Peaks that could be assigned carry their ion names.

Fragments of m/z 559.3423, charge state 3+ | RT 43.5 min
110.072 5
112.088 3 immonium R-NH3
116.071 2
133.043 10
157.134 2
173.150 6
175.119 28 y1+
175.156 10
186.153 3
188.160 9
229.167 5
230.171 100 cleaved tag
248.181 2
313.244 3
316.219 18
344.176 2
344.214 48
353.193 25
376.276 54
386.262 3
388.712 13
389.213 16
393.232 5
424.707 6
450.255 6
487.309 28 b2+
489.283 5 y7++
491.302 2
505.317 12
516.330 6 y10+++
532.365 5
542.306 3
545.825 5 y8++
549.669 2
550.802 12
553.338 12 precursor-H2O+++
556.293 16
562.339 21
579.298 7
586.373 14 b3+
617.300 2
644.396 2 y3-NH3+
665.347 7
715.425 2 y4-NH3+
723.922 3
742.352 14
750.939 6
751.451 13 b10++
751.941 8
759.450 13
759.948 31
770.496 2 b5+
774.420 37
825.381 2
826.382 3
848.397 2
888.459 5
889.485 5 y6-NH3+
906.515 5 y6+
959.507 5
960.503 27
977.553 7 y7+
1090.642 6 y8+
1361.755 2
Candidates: {"EK[+229.1629]VLASSAK[+229.1629]ER": 0.98}
Formula: C67[13C]8H132N18[15N]2O22; Monoisotopic mass: 1675.0034 Da; Error: +1.0 ppm; Intensity explained: 33%; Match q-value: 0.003; Taxon: Felis catus; Precursor neutral mass: 1675.005 Da; Stretches of unproven order: S6-E10

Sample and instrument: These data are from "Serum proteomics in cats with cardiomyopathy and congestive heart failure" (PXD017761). The sample was obtained from Felis catus. Experimental condition: material: serum. Cleavage enzyme: trypsin. MS used: Q Exactive.